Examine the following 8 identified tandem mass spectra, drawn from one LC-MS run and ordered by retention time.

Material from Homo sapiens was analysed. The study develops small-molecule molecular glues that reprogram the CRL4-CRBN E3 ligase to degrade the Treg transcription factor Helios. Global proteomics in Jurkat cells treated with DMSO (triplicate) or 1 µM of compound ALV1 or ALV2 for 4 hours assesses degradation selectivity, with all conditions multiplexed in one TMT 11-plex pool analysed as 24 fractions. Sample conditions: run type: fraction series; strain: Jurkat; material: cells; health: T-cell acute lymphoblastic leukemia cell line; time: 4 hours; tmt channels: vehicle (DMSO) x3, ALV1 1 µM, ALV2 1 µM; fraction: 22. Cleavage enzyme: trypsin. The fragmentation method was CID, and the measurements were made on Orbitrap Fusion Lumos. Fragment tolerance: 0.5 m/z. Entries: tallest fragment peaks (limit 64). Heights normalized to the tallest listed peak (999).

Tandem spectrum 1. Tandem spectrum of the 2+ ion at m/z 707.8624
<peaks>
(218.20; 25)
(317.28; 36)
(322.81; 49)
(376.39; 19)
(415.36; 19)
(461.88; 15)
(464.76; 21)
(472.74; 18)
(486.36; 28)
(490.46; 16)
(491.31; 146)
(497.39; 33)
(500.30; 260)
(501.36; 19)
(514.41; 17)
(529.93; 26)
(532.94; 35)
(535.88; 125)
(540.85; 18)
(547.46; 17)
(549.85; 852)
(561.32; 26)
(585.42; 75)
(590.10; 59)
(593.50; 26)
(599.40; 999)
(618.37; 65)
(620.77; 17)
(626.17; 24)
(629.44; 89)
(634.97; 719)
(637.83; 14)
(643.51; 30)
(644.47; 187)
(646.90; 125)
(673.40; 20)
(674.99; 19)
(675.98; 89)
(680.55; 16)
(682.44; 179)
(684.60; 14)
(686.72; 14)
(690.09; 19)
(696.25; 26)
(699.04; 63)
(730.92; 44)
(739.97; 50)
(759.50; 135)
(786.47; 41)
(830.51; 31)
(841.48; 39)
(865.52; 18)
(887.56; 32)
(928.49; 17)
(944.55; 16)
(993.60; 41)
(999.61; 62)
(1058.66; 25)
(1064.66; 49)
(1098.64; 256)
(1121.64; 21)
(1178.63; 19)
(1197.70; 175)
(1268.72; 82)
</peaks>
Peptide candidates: {"[TMT6plex]-FHDPDSAVVAQ": "very strong"}
Modified residues: a TMT 6/10/11-plex tag on the N-terminus; Precursor mass error: +0.8 ppm; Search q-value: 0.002; Taxon: Homo sapiens
Peaks accounted for: 218.20 is y(2), 317.28 is y(3), 786.47 is y(8), 514.41 is b(2), 629.44 is b(3), 841.48 is b(5), 928.49 is b(6), 464.76 is b(6)++, 999.61 is b(7), 500.30 is b(7)++, 1098.64 is b(8), 549.85 is b(8)++, 1197.70 is b(9), 599.40 is b(9)++, 1268.72 is b(10), 634.97 is b(10)++, 497.39 is b(2)-NH3, 491.31 is b(7)-H2O++, 486.36 is a(2), 699.04 is prec-H2O++

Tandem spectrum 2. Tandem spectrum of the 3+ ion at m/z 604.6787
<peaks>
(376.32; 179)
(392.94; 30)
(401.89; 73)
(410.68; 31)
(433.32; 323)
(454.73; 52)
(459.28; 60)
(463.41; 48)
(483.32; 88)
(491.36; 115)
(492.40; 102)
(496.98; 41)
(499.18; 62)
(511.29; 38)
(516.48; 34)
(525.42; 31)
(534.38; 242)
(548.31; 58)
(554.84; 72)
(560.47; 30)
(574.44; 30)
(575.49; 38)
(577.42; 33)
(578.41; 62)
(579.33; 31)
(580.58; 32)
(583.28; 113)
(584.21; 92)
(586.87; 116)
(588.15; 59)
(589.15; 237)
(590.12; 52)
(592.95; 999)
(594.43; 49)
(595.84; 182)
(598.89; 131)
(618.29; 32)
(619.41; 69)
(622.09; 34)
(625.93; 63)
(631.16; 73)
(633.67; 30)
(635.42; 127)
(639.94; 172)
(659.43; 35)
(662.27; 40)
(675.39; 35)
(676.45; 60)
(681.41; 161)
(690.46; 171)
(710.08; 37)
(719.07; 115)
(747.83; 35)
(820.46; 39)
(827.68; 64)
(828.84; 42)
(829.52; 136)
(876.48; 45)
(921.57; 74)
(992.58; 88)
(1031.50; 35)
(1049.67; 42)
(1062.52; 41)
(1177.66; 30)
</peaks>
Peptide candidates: {"LREIFGLYGQTTGK[TMT6plex]": "very strong"}
Modified residues: a TMT 6/10/11-plex tag on K14; Precursor mass error: -0.1 ppm; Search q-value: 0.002; Taxon: Homo sapiens
Peaks accounted for: 376.32 is y(1), 433.32 is y(2), 534.38 is y(3), 635.42 is y(4), 820.46 is y(6), 577.42 is y(9)++, 659.43 is b(5), 829.52 is b(7), 992.58 is b(8), 496.98 is b(8)++, 1049.67 is b(9), 525.42 is b(9)++, 1177.66 is b(10), 589.15 is b(10)++, 639.94 is b(11)++, 690.46 is b(12)++, 719.07 is b(13)++, 483.32 is y(7)-H2O++, 681.41 is b(12)-H2O++, 598.89 is prec-H2O+++

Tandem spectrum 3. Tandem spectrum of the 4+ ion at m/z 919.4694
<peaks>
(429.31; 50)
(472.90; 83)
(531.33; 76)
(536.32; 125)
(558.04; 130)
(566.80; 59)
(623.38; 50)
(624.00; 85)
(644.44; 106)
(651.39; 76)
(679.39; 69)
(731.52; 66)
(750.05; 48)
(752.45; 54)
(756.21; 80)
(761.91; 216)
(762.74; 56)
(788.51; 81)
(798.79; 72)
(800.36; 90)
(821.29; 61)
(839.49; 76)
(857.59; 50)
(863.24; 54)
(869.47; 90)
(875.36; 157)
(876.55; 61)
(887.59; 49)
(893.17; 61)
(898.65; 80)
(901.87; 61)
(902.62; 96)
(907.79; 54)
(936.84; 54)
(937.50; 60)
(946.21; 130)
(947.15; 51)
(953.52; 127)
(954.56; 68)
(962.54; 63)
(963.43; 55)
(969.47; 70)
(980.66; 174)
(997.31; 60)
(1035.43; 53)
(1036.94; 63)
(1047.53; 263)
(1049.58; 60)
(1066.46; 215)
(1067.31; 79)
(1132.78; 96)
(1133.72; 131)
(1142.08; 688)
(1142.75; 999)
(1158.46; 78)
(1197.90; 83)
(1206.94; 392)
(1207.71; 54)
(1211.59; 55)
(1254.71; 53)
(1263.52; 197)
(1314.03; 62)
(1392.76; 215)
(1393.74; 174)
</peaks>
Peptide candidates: {"[TMT6plex]-TAELSGSSSTLEPIISSSAHHVTTVNSTN[Deamidated]C[Carbamidomethyl]K[TMT6plex]": "very strong"}
Modified residues: a TMT 6/10/11-plex tag on the N-terminus, deamidation on N29, carbamidomethylation on C30 and a TMT 6/10/11-plex tag on K31; Precursor mass error: -0.7 ppm; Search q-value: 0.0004; Taxon: Homo sapiens
Peaks accounted for: 536.32 is y(2), 651.39 is y(3), 752.45 is y(4), 839.49 is y(5), 953.52 is y(6), 980.66 is y(16)++, 1142.08 is y(19)++, 761.91 is y(19)+++, 1206.94 is y(20)++, 531.33 is b(3), 644.44 is b(4), 731.52 is b(5), 788.51 is b(6), 962.54 is b(8), 1049.58 is b(9), 1392.76 is b(12), 1047.53 is b(29)+++, 857.59 is b(7)-H2O, 875.36 is b(7) or b(24)+++, 954.56 is y(6) iso1, 1393.74 is b(12) iso1

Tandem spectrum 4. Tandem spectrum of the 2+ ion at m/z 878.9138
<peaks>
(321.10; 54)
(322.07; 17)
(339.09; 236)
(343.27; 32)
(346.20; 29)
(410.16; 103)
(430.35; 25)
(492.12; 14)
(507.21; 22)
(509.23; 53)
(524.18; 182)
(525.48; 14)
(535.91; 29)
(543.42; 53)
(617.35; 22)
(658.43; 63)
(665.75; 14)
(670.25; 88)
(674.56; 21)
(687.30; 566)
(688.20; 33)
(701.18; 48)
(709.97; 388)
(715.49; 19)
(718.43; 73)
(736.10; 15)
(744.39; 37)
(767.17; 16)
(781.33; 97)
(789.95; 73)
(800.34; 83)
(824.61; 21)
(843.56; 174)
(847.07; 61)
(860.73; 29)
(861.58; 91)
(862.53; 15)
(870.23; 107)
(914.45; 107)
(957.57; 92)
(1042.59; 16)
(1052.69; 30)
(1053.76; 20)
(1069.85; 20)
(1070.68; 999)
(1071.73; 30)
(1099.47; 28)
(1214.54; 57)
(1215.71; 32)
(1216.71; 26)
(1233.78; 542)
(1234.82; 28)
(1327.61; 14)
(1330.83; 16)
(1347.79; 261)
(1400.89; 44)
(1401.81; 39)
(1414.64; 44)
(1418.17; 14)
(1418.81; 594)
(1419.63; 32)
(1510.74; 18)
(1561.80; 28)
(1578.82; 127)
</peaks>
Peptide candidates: {"[TMT6plex]-LSLDGQNIYNAC[Carbamidomethyl]C[Carbamidomethyl]": "very strong"}
Modified residues: a TMT 6/10/11-plex tag on the N-terminus, carbamidomethylation on C12 and carbamidomethylation on C13; Precursor mass error: +0.4 ppm; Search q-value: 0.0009; Taxon: Homo sapiens
Peaks accounted for: 339.09 is y(2), 410.16 is y(3), 524.18 is y(4), 687.30 is y(5), 800.34 is y(6), 914.45 is y(7), 1099.47 is y(9), 1214.54 is y(10), 1327.61 is y(11), 1414.64 is y(12), 343.27 is b(1), 430.35 is b(2), 543.42 is b(3), 658.43 is b(4), 715.49 is b(5), 843.56 is b(6), 957.57 is b(7), 1070.68 is b(8), 1233.78 is b(9), 1347.79 is b(10), 1418.81 is b(11), 1578.82 is b(12), 321.10 is y(2)-H2O, 507.21 is y(4)-NH3, 670.25 is y(5)-NH3, 525.48 is b(3)-H2O, 1052.69 is b(8)-H2O, 1400.89 is b(11)-H2O, 1561.80 is b(12)-NH3, 870.23 is prec-H2O++, 688.20 is y(5) iso1, 1071.73 is b(8) iso1, 1234.82 is b(9) iso1, 1419.63 is b(11) iso1

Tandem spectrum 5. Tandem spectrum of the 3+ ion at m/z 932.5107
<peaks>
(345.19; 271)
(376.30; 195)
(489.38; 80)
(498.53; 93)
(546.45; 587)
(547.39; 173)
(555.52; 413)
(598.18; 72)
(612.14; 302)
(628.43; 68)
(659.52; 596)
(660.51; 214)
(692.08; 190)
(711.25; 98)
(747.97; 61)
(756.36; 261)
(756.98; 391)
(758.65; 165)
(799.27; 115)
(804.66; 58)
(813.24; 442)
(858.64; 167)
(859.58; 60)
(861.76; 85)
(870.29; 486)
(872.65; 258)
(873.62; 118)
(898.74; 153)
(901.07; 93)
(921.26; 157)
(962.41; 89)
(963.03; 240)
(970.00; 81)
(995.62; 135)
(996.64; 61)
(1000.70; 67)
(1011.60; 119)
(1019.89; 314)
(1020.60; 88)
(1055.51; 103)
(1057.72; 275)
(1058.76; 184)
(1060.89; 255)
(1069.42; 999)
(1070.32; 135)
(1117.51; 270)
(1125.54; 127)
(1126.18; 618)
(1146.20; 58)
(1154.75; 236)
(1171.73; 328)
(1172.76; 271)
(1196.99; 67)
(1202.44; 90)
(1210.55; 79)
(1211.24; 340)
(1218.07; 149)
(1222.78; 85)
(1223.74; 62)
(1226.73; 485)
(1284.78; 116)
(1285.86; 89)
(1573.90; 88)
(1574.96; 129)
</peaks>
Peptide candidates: {"[TMT6plex]-N[Deamidated]GLLTEHNIC[Carbamidomethyl]EINGQNVIGLK[TMT6plex]": "strong"}
Modified residues: a TMT 6/10/11-plex tag on the N-terminus, deamidation on N1, carbamidomethylation on C10 and a TMT 6/10/11-plex tag on K21; Precursor mass error: +1.8 ppm; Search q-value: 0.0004; Taxon: Homo sapiens
Peaks accounted for: 376.30 is y(1), 489.38 is y(2), 546.45 is y(3), 659.52 is y(4), 758.65 is y(5), 872.65 is y(6), 1000.70 is y(7), 1057.72 is y(8), 1171.73 is y(9), 1284.78 is y(10), 1573.90 is y(12), 901.07 is y(14)++, 970.00 is y(15)++, 345.19 is b(1), 628.43 is b(4), 858.64 is b(6), 995.62 is b(7), 498.53 is b(7)++, 555.52 is b(8)++, 1222.78 is b(9), 612.14 is b(9)++, 692.08 is b(10)++, 756.36 is b(11)++, 813.24 is b(12)++, 870.29 is b(13)++, 898.74 is b(14)++, 962.41 is b(15)++, 1019.89 is b(16)++, 1069.42 is b(17)++, 1125.54 is b(18)++, 1210.55 is b(20)++, 547.39 is y(3) iso1, 660.51 is y(4) iso1, 859.58 is b(6) iso1, 873.62 is y(6) iso1, 996.64 is b(7) iso1, 1058.76 is y(8) iso1, 1172.76 is y(9) iso1, 1223.74 is b(9) iso1, 1285.86 is y(10) iso1

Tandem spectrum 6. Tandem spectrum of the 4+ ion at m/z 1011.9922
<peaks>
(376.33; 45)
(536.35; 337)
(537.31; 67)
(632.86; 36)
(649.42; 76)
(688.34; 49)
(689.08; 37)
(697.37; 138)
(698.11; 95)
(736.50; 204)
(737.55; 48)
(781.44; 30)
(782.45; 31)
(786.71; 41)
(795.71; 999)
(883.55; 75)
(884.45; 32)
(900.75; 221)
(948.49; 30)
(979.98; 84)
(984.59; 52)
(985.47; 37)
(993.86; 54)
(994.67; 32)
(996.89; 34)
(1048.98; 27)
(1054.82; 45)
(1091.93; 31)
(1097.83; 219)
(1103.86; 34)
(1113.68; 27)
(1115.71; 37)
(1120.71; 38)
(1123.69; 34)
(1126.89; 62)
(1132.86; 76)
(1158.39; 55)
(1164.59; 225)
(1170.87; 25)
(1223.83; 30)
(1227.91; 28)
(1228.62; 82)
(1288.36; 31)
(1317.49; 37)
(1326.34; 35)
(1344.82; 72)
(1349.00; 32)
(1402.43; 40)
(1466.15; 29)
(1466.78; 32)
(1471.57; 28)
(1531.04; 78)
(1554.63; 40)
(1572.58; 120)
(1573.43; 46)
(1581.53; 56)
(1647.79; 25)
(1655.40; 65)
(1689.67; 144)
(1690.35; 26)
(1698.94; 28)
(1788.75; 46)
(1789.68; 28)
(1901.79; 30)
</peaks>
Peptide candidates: {"[TMT6plex]-SQGPVHITAGSEPVPIGEDEDDDLDQETFSIC[Carbamidomethyl]K[TMT6plex] via the M+1 peak": "very strong"}
Modified residues: a TMT 6/10/11-plex tag on the N-terminus, carbamidomethylation on C32 and a TMT 6/10/11-plex tag on K33; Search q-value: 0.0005; Taxon: Homo sapiens
Peaks accounted for: 376.33 is y(1), 536.35 is y(2), 649.42 is y(3), 736.50 is y(4), 883.55 is y(5), 984.59 is y(6), 1113.68 is y(7), 1326.34 is y(21)++, 948.49 is b(7), 1120.71 is b(9), 632.86 is b(11)++, 697.37 is b(12)++, 795.71 is b(14)++, 900.75 is b(16)++, 1115.71 is b(20)++, 1288.36 is b(23)++, 1344.82 is b(24)++, 1402.43 is b(25)++, 1466.15 is b(26)++, 1572.58 is b(28)-H2O++ or b(28)-NH3++, 1689.67 is b(30)-H2O++ or b(30)-NH3++, 537.31 is y(2) iso1, 737.55 is y(4) iso1, 884.45 is y(5) iso1, 985.47 is y(6) iso1

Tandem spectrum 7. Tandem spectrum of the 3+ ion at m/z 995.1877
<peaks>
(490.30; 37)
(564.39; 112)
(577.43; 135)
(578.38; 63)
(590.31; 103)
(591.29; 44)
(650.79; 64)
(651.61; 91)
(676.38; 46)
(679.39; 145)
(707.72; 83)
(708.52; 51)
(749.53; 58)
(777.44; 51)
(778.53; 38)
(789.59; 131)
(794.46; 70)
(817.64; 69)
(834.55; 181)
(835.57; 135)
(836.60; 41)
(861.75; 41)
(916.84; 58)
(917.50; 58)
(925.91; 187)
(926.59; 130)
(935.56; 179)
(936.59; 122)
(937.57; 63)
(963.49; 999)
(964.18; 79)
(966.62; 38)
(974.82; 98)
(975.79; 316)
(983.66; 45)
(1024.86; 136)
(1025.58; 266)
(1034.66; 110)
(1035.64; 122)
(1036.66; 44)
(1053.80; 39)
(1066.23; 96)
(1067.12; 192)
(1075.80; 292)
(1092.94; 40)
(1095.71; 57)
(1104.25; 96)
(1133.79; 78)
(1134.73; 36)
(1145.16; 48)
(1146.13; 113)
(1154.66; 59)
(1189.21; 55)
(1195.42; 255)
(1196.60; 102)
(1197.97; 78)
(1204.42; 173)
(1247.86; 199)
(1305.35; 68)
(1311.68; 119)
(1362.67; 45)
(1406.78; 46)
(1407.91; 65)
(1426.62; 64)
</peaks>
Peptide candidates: {"[TMT6plex]-SASDPIHTFDLYGSEVVTGTVSNK[TMT6plex] via the M+1 peak": "very strong"}
Modified residues: a TMT 6/10/11-plex tag on the N-terminus and a TMT 6/10/11-plex tag on K24; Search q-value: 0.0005; Taxon: Homo sapiens
Peaks accounted for: 490.30 is y(2), 577.43 is y(3), 676.38 is y(4), 777.44 is y(5), 834.55 is y(6), 935.56 is y(7), 1034.66 is y(8), 1133.79 is y(9), 1406.78 is y(12), 590.31 is b(4), 937.57 is b(7), 707.72 is b(11)++, 925.91 is b(15)++, 974.82 is b(16)++, 1024.86 is b(17)++, 1066.23 is b(18)-H2O++, 1145.16 is b(20)-H2O++, 578.38 is y(3) iso1, 591.29 is b(4) iso1, 936.59 is y(7) iso1, 1134.73 is y(9) iso1

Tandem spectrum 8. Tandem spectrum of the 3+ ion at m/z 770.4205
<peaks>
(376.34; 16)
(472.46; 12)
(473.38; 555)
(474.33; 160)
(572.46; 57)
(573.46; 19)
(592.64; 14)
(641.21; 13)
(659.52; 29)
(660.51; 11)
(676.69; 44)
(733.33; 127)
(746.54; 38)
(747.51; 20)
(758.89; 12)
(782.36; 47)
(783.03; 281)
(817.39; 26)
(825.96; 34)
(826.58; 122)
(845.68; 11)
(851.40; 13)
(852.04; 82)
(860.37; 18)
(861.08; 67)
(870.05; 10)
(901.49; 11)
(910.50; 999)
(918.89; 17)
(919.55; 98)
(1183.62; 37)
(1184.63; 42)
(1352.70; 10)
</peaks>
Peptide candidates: {"[TMT6plex]-SAFQEEDFPALVSSVPK[TMT6plex]": "strong"}
Modified residues: a TMT 6/10/11-plex tag on the N-terminus and a TMT 6/10/11-plex tag on K17; Precursor mass error: +1.7 ppm; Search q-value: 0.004; Taxon: Homo sapiens
Peaks accounted for: 376.34 is y(1), 473.38 is y(2), 572.46 is y(3), 659.52 is y(4), 746.54 is y(5), 1183.62 is b(8), 676.69 is b(10)++, 733.33 is b(11)++, 782.36 is b(12)++, 825.96 is b(13)++, 474.33 is y(2) iso1, 573.46 is y(3) iso1, 660.51 is y(4) iso1, 747.51 is y(5) iso1